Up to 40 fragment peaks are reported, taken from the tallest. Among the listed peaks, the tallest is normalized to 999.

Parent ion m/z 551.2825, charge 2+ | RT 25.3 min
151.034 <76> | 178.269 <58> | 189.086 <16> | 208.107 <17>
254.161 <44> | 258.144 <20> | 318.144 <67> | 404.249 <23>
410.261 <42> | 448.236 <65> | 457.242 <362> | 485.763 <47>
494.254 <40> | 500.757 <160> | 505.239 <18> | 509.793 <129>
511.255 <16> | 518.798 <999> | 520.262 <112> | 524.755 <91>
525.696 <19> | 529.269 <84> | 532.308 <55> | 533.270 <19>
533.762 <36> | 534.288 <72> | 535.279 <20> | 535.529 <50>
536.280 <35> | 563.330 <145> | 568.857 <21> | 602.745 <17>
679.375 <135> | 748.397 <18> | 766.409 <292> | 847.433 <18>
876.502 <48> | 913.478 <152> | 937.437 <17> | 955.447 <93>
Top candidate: TSFSFQKEK
Estimated probability: 0.99
Next best: none
Elemental formula: C50H76N12O16
Calculated monoisotopic mass: 1100.5502 Da
Precursor error: +0.2 ppm
Intensity explained: 40%
Bonds covered: 7 of 8
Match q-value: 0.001
Organism: Homo sapiens
Measured neutral mass: 1100.550 Da
Order not fixed by the main ion series: K7-E8
Peak identities: y3 = 404.249; y4 = 532.308; y5 = 679.375; y6 = 766.409; y7 = 913.478; y7 2+ = 457.242; y8 2+ = 500.757; b2 = 189.086; b8 = 955.447; y2-H2O = 258.144; y6-H2O = 748.397; y7-H2O 2+ = 448.236; b3-H2O = 318.144; b8-H2O = 937.437; internal FQKE = 533.270

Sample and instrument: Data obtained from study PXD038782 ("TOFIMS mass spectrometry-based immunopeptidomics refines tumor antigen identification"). This sample is of Homo sapiens origin. HLA class I and II immunoaffinity purification (W6/32, Tü39, L243); peptides analysed in technical replicates on nanoElute-timsTOF Pro in PASEF mode with CID, or on Ultimate 3000-Orbitrap Fusion Lumos with CID/HCD, 90 min gradient. Sample conditions: extract: HLA ligand immunoaffinity purification; method: Orbitrap Fusion Lumos DDA. No protease was used to prepare these peptides. Ions fragmented via CID.